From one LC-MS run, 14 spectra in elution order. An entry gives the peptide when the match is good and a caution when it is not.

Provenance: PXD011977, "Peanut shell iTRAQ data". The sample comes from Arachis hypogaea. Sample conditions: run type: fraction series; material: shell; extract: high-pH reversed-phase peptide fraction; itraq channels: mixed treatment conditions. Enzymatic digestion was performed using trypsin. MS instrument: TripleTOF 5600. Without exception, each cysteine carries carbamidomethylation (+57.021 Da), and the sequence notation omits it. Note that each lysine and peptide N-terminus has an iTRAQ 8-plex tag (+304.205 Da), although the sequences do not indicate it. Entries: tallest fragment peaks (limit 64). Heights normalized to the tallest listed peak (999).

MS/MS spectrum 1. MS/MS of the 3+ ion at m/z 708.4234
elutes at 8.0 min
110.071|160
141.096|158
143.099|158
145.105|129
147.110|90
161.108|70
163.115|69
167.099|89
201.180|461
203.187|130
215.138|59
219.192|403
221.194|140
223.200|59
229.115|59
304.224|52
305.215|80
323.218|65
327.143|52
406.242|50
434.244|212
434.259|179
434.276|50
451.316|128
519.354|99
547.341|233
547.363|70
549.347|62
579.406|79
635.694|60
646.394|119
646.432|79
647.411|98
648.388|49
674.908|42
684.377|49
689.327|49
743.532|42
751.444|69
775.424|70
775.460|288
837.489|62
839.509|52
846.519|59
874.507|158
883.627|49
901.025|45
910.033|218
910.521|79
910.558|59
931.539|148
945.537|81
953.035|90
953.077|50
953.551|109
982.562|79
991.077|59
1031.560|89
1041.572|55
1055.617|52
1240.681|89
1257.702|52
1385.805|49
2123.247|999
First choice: ELVEVGHGDKK, very high, 99%
Fragment assignments: H immonium at 110.071, tag ion at 305.215, b1 at 434.259, y1 at 451.316, a2 at 519.354, b2 at 547.341, y7^2 at 674.908, b4 at 775.460, b5 at 874.507, y2 at 883.627, b6 at 931.539

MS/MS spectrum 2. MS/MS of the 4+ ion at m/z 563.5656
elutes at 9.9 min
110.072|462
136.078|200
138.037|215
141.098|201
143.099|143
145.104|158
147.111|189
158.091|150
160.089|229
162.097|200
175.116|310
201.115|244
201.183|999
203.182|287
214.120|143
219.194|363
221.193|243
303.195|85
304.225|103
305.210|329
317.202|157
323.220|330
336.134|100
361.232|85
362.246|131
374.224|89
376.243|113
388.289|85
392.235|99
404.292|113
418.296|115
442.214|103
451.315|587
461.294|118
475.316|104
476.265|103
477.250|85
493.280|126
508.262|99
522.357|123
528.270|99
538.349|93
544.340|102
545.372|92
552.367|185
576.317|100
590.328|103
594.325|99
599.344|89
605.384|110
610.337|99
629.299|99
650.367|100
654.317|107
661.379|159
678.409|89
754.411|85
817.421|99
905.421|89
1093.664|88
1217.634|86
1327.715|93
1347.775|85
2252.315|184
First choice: no confident match

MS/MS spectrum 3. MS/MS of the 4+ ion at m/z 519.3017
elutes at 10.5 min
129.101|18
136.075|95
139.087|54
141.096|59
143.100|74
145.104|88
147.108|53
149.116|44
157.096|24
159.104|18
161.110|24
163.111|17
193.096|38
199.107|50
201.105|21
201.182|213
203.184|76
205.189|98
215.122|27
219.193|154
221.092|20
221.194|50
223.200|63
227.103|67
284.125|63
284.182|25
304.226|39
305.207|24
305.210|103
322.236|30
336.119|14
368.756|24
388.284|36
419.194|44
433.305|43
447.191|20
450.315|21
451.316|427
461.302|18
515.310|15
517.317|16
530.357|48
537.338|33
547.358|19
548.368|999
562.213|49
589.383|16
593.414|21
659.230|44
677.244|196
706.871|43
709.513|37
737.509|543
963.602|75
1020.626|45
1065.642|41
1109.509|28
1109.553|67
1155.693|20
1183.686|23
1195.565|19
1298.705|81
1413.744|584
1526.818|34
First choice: KPEGYDDIPK, very high, 99%
Fragment assignments: Y immonium at 136.075, internal GY-CO at 193.096, internal PE-CO at 199.107, internal GY at 221.092, internal PE at 227.103, tag ion at 305.210, internal GYD at 336.119, y1-H2O at 433.305, y1 at 451.316, y2-H2O at 530.357, y2 at 548.368, internal PEGYD at 562.213, a1 at 709.513, b1 at 737.509, b3 at 963.602, b4 at 1020.626, a5 at 1155.693, b5 at 1183.686, b6 at 1298.705, b7 at 1413.744, b8 at 1526.818

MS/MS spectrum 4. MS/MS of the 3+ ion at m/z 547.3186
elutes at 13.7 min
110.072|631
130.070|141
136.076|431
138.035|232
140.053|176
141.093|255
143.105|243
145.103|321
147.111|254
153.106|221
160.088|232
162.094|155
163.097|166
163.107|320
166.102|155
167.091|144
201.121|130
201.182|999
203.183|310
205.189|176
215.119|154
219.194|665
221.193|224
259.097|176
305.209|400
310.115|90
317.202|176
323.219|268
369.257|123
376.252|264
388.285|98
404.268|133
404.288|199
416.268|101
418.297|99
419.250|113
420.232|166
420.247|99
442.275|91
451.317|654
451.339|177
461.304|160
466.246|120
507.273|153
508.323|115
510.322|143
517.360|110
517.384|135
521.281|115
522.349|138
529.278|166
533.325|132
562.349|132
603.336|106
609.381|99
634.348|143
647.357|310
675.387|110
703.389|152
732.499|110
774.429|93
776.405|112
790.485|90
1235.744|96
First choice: DLNLAAESAK, low, 60%
Fragment assignments: tag ion at 305.209, b1 at 420.247, y1 at 451.317, y2 at 522.349, b2 at 533.325, y3 at 609.381, b3 at 647.357

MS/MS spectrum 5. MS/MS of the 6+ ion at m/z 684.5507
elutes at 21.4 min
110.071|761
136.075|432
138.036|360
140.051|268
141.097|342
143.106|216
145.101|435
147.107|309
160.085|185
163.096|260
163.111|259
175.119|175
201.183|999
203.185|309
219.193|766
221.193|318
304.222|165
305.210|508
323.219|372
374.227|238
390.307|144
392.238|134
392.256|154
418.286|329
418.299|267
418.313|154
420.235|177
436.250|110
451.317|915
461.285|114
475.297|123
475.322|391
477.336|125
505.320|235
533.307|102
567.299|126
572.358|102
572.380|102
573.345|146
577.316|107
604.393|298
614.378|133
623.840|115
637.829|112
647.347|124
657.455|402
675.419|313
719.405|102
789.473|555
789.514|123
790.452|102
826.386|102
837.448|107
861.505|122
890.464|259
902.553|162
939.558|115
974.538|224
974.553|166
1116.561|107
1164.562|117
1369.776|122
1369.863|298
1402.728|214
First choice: no peptide assigned

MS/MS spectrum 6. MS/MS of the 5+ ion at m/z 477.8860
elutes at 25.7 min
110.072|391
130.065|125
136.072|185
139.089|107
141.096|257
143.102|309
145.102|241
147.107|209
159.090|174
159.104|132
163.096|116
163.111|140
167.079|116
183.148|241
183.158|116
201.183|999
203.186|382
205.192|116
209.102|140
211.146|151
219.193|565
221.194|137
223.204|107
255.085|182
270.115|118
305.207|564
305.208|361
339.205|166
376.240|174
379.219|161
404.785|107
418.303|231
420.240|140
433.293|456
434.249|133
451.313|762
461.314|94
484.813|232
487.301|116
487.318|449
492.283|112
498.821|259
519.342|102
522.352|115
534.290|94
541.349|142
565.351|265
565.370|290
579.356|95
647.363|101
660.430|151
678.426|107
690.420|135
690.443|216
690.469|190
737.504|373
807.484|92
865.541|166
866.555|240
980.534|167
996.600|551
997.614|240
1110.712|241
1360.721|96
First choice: KAGMIPLQMELGGK, very high, 99%
Fragment assignments: b2^2 at 404.785, b3^2 at 433.293, y1 at 451.313, y3 at 565.370, b7^2 at 660.430, b1 at 737.504, y5 at 807.484, b4 at 996.600

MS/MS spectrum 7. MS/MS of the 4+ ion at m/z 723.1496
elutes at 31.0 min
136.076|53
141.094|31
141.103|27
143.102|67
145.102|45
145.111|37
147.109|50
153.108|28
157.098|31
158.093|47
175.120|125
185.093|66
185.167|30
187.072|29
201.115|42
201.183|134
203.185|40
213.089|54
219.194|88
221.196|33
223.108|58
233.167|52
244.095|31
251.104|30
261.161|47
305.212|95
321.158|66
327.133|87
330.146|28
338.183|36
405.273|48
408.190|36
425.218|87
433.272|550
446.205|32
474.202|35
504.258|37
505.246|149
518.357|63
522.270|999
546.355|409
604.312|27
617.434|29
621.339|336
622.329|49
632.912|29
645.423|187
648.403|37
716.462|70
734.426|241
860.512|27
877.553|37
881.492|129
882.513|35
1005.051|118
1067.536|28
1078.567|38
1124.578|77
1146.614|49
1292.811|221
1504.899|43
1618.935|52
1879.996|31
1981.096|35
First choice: QLVASGKPDNFGGEFLVPSYR, very high, 99%
Fragment assignments: Y immonium at 136.076, internal PS-CO at 157.098, y1-NH3 at 158.093, y1 at 175.120, internal PS at 185.093, internal GE at 187.072, internal PD at 213.089, internal SY-CO at 223.108, internal FL-CO at 233.167, internal GGE at 244.095, internal SY at 251.104, internal FL at 261.161, tag ion at 305.212, y2-NH3 at 321.158, internal PDN at 327.133, y2 at 338.183, a1 at 405.273, y3-NH3 at 408.190, y3 at 425.218, b1 at 433.272, internal PDNF at 474.202, y4-H2O at 504.258, y4-NH3 at 505.246, a2 at 518.357, y4 at 522.270, b2 at 546.355, y5-NH3 at 604.312, a3 at 617.434, y5 at 621.339, b3 at 645.423, internal ASGK at 648.403, b4 at 716.462, y6 at 734.426, b6 at 860.512, y7 at 881.492, b14^2 at 1005.051, y9 at 1067.536, b15^2 at 1078.567, y10 at 1124.578, b7 at 1292.811, b9 at 1504.899, b10 at 1618.935

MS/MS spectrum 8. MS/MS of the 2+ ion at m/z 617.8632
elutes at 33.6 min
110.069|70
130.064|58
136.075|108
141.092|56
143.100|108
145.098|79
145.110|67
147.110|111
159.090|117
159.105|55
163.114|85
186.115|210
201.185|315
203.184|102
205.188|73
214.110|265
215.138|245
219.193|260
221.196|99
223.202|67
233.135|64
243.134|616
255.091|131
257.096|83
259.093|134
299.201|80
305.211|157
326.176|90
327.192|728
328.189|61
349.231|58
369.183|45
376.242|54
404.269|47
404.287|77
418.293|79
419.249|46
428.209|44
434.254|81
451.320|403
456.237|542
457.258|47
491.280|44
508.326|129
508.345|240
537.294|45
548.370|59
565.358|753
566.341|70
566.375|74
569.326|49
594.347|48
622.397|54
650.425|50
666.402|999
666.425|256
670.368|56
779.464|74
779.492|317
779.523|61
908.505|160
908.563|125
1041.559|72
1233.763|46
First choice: none found

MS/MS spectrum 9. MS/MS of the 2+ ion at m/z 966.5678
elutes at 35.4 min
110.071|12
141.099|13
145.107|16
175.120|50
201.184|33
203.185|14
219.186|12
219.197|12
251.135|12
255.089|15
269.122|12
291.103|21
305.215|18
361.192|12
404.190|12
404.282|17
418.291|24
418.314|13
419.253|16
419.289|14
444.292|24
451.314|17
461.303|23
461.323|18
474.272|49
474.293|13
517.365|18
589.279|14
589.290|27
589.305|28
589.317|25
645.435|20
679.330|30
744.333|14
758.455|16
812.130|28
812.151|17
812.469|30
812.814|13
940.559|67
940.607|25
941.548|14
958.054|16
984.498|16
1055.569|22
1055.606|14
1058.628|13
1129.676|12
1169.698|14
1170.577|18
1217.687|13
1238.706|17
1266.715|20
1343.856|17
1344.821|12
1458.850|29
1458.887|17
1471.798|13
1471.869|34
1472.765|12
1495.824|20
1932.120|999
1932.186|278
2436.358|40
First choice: RPILIFIADDAVER, high, 90%
Fragment assignments: y1 at 175.120, tag ion at 305.215, b1 at 461.323, y4 at 474.272, y5 at 589.290, precursor-NH3^2 at 958.054, b9 at 1343.856, b10 at 1458.850, y13 at 1471.798, precursor at 1932.120

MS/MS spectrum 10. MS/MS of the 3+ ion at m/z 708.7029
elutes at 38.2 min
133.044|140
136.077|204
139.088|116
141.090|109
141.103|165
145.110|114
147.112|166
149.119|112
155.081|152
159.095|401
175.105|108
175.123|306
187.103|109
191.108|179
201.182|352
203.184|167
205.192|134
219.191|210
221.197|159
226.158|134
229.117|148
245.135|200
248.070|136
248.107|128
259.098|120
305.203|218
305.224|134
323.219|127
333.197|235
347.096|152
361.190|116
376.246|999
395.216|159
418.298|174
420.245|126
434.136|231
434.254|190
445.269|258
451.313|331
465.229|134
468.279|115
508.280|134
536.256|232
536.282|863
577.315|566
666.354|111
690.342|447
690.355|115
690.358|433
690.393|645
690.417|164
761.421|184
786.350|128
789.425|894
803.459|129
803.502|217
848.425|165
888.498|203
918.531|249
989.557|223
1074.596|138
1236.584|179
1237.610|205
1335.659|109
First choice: ACPGVVSCADIIIMASR, very high, 99%
Fragment assignments: C(cam) immonium at 133.044, b1 at 376.246, internal SCAD at 434.136, a2 at 508.280, b2 at 536.282, y5 at 577.315, b4 at 690.355, y6 at 690.393, b5 at 789.425, b6 at 888.498, y9 at 989.557, y11 at 1236.584, y12 at 1335.659

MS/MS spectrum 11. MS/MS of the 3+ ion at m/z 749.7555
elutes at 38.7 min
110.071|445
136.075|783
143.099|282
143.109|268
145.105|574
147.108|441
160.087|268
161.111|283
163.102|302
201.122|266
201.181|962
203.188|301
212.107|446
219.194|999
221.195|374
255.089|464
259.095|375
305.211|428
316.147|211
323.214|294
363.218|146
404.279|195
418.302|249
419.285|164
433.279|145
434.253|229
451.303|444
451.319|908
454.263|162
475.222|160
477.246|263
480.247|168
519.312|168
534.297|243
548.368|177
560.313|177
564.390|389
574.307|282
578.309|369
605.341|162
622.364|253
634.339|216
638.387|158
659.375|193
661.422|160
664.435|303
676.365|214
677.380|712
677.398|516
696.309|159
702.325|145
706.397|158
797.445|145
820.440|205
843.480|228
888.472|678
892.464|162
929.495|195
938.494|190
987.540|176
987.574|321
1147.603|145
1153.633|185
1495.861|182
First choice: GDTVPNVISYTTMLK, moderate, 70%
Fragment assignments: Y immonium at 136.075, tag ion at 305.211, y1 at 451.319, b3 at 578.309, b4-H2O at 659.375, b4 at 677.380, b6 at 888.472, b7 at 987.540

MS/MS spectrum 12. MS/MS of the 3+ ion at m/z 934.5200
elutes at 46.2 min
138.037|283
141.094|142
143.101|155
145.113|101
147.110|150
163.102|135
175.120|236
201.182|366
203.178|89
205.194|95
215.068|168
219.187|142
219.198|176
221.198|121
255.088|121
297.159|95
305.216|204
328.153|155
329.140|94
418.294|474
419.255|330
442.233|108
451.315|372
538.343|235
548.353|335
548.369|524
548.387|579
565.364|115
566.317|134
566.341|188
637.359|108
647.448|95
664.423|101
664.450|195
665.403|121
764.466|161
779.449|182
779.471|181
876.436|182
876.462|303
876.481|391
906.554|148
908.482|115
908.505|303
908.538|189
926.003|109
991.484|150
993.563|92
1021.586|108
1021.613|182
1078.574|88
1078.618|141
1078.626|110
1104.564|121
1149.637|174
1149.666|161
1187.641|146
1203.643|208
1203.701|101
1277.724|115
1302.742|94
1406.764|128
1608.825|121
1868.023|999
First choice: no peptide assigned

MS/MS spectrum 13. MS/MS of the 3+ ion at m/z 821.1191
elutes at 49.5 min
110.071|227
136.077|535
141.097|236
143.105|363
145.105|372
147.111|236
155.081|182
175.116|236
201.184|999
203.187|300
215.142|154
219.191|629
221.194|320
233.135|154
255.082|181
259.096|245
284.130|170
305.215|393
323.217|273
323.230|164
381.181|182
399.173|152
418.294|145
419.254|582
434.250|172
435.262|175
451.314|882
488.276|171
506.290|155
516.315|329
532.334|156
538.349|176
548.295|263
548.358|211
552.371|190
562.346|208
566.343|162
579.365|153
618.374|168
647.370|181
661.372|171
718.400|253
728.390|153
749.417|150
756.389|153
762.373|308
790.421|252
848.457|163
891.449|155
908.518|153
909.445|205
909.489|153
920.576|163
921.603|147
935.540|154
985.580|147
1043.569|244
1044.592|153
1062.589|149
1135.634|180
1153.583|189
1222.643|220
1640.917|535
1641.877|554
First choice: GGSSYNSLTELIDQLQK, high, 90%
Fragment assignments: Y immonium at 136.077, b2 at 419.254, y1 at 451.314, b3-H2O at 488.276, b3 at 506.290, y6-NH3^2 at 516.315, y2-NH3 at 562.346, y2 at 579.365, b5 at 756.389, y5 at 935.540, b9-H2O at 1153.583

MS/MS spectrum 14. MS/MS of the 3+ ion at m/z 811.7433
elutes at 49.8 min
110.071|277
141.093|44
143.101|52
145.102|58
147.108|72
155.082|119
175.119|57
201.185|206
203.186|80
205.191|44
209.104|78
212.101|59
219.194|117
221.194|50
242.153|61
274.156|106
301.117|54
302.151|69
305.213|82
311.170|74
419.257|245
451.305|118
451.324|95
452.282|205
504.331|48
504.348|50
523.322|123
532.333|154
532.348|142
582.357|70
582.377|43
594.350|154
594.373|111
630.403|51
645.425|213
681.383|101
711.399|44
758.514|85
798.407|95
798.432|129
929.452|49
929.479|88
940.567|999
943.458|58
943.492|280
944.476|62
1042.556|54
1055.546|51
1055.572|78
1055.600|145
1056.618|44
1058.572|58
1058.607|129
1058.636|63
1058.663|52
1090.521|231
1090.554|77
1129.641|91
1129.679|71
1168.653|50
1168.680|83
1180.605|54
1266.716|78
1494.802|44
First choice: FAASFDM(ox)PGFLMSEMK, very high, 99%
Fragment assignments: internal PGF at 302.151, tag ion at 305.213, y1 at 451.324, b1 at 452.282, b2 at 523.322, y2 at 582.357, b3 at 594.350, b4 at 681.383, y3 at 711.399, y4 at 798.432, y5 at 929.479, b6 at 943.492, y6 at 1042.556, b7 at 1090.521